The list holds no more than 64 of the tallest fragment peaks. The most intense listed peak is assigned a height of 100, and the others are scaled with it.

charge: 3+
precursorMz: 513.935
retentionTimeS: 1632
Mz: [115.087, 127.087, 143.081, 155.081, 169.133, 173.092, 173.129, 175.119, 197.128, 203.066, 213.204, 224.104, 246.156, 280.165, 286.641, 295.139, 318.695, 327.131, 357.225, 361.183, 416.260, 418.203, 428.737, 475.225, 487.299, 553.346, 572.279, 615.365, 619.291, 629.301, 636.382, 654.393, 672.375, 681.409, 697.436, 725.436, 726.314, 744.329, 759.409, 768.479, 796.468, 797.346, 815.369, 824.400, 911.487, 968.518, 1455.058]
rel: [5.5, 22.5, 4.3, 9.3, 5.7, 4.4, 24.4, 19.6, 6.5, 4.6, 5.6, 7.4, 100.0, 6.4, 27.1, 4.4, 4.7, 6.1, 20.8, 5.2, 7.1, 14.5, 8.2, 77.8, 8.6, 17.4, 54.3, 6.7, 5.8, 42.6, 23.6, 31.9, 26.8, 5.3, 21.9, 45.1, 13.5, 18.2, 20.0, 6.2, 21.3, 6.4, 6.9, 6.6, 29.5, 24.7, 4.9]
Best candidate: SIRPVTAADGPGGDAR, near certain, 99%
Elemental formula: C63H106N22O23; Calculated mass: 1538.7801 Da; Intensity explained: 83%; Bond coverage: 12 of 15; Precursor neutral mass: 1538.783 Da; Order not shown by the fragments: S1-R3, P4-V5
Matched peaks:
m/z 115.087: internal-AA-CO
m/z 127.087: internal-GP-CO
m/z 143.081: internal-AA
m/z 155.081: internal-GP
m/z 169.133: internal-PV-CO
m/z 173.092: internal-TA
m/z 173.129: a2
m/z 175.119: y1
m/z 197.128: internal-PV
m/z 246.156: y2
m/z 286.641: y6++
m/z 318.695: b6-H2O++
m/z 327.131: internal-DGPG
m/z 357.225: b3
m/z 361.183: y3
m/z 418.203: y4
m/z 475.225: y5
m/z 553.346: b5
m/z 572.279: y6
m/z 629.301: y7
m/z 636.382: b6-H2O
m/z 654.393: b6
m/z 697.436: a7
m/z 725.436: b7
m/z 726.314: y8-H2O
m/z 744.329: y8
m/z 796.468: b8
m/z 815.369: y9
m/z 911.487: b9
m/z 968.518: b10

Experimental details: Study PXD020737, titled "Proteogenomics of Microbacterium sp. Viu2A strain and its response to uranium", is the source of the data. The sample was sourced from Microbacterium sp. Sample details: strain: Viu2A. The enzyme used for digestion was trypsin. The peptides were measured on Q Exactive HF.